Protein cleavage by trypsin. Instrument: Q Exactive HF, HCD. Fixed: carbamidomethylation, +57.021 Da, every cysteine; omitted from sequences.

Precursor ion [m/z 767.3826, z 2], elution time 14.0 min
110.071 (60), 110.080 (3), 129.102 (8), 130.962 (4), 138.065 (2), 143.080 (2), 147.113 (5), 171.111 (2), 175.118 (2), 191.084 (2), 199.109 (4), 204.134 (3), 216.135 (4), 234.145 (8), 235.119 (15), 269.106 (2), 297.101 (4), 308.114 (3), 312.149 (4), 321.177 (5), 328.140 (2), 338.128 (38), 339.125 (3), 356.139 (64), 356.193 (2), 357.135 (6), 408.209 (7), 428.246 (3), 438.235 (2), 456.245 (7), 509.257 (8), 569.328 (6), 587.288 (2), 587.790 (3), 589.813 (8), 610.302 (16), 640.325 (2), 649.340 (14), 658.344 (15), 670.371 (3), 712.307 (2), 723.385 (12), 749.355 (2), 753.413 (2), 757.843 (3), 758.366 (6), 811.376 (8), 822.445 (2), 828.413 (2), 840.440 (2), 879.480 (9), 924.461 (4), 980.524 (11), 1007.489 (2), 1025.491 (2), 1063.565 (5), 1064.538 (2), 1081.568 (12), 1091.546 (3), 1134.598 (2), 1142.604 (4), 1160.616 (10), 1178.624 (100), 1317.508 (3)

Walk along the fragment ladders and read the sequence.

The uncharged mass of the precursor at m/z 767.3826 (2+) is 1532.751 Da.

y ions in order from the C-terminus, measured from water plus a proton (19.018):
y1 147.113: +128.095 = K
y2 234.145: +87.032 = S
y3 321.177: +87.032 = S
y4 408.209: +87.032 = S
y5 509.257: +101.048 = T
y6 610.302: +101.045 = T
y7 723.385: +113.083 = L/I
y? 879.480: +156.095 = a gap that could be R, or G + V
y? 980.524: +101.044 = T
y? 1081.568: +101.044 = T
y? 1178.624: +97.056 = P
Taking the last y ion from MH+ leaves 355.13 = a stretch of undetermined residues

b series, read from the N-terminus, starting from a proton (1.007):
b? 356.139: +355.132 = a stretch of undetermined residues
b? 712.307: +356.168 = a stretch of undetermined residues
b? 811.376: +99.069 = V
b? 924.461: +113.085 = L/I

Joining the ladders at b 712.307 and y 879.480: 57.02 = G

Combined: [gap 355.132]PTTGVLTTSSSK. These steps give only the mass of each gap. Read L as L or I.

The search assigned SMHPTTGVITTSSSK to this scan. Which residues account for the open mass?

355.132: SMH, 355.131 by calculation
Calculated mass 1532.750 Da; observed 1532.751 Da.

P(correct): 99%
Identified fragments:
1178.624	y(12)
356.139	b(3)
110.071	imm(H)
338.128	b(3)-H2O
610.302	y(6)
658.344	y(13)²⁺
235.119	int(HP)
649.340	y(13)-H2O²⁺
723.385	y(7)
1081.568	y(11)
980.524	y(10)
1160.616	y(12)-H2O
879.480	y(9)
811.376	b(8)
589.813	y(12)²⁺
129.102	y(1)-H2O
234.145	y(2)
509.257	y(5)
408.209	y(4)
456.245	int(PTTGV)
569.328	int(PTTGVI)
147.113	y(1)
321.177	y(3)
1063.565	y(11)-H2O
924.461	b(9)
216.135	y(2)-H2O
199.109	int(PT)
171.111	int(PT-CO)
191.084	a(2)
269.106	int(MH)
1064.538	y(11)-NH3
712.307	b(7)
1007.489	b(10)-H2O
328.140	a(3)